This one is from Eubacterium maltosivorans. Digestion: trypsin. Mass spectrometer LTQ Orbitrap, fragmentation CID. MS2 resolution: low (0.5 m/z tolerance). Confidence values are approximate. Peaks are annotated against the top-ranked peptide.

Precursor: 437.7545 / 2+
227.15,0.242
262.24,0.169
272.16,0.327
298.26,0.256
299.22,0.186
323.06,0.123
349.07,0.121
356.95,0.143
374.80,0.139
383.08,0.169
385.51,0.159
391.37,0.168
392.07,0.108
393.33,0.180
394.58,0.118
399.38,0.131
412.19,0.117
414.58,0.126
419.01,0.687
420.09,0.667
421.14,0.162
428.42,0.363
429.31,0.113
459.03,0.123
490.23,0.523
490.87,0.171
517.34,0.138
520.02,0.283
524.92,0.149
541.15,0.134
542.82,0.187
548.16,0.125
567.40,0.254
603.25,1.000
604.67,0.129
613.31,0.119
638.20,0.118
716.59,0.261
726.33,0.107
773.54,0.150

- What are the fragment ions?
  - y2, 262.24
- y4, 490.23
- y5, 603.25
- y6, 716.59
- y7, 773.54
- b3, 272.16
- b6, 613.31
- parent-H2O++, 428.42

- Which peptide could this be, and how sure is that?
  TGIIDISR
Assignment confidence: 0.99
Competing matches: n/a

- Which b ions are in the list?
  b3 and b6.

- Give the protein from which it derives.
  NAD-dependent malic enzyme (CPZ25_001580, A0A4P9C439), residues 217 to 224.